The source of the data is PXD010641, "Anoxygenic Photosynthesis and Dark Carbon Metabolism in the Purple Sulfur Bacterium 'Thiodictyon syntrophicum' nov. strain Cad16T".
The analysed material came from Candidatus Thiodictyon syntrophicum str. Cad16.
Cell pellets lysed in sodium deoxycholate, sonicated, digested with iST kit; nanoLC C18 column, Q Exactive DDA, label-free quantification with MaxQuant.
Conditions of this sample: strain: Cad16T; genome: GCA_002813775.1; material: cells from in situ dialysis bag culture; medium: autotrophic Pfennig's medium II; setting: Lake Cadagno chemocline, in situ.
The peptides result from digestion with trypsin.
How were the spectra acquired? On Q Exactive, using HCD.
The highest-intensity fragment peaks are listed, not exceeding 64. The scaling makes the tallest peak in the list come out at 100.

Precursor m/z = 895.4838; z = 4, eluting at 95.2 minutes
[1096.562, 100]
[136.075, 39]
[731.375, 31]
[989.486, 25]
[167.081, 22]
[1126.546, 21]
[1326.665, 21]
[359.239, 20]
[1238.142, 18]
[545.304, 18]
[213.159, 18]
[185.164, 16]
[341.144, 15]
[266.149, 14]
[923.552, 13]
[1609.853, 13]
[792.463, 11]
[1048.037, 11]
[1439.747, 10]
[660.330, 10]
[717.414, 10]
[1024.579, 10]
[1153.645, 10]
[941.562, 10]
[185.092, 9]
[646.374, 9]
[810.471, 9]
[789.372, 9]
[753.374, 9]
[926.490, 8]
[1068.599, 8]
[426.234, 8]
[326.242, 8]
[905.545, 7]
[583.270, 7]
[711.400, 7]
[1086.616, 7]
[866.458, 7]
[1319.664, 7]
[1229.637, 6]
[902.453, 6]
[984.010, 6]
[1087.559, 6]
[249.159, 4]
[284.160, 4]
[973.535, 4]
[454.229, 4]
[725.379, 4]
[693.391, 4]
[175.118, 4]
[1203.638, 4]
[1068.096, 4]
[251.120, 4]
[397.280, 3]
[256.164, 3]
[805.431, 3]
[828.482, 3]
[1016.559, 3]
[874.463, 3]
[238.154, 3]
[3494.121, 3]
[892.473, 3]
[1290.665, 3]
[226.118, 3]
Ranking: {"LVIATGATTLYPSVPGADLEGILSLHSLEDADALR": "99%"}
Chemical formula: C159H260N40O53; Theoretical neutral mass: 3577.8879 Da; Precursor mass error: +5.1 ppm; Explained intensity: 79%; Backbone bonds with an ion: 21 of 34; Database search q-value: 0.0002; Protein match: Pyridine nucleotide-disulfide oxidoreductase (THSYN_19115, A0A2K8UCQ2); Species: Candidatus Thiodictyon; Neutral mass: 3577.906 Da; Residues whose order the peaks leave open: L1-V2, T5-T9, P12-V14, G16-A17, L19-E20, G21-I22, S24-L25, A31-D32, A33-L34
Ions assigned:
| m/z | ion |
|---|---|
| 136.075 | imm Y |
| 167.081 | int. PS-18 |
| 175.118 | y1 |
| 185.092 | int. PS |
| 185.164 | a2 |
| 213.159 | b2 |
| 226.118 | int. PGA |
| 266.149 | int. PSV-18 |
| 284.160 | int. PSV |
| 326.242 | b3 |
| 341.144 | int. PGAD |
| 359.239 | y3 |
| 397.280 | b4 |
| 454.229 | int. PGADL |
| 545.304 | y5 |
| 583.270 | int. PGADLE |
| 660.330 | y6 |
| 731.375 | y21^3 |
| 789.372 | y7 |
| 805.431 | y15^2 |
| 810.471 | b9-18 |
| 828.482 | b9 |
| 902.453 | y8 |
| 923.552 | b10-18 |
| 926.490 | y17^2 |
| 941.562 | b10 |
| 984.010 | y18^2 |
| 989.486 | y9 |
| 1048.037 | y20^2 |
| 1086.616 | b11-18 |
| 1087.559 | y21-18^2 |
| 1096.562 | y21^2 |
| 1126.546 | y10 |
| 1238.142 | y24^2 |
| 1319.664 | y25^2 |
| 1326.665 | y12 |
| 1439.747 | y13 |
| 1609.853 | y15 |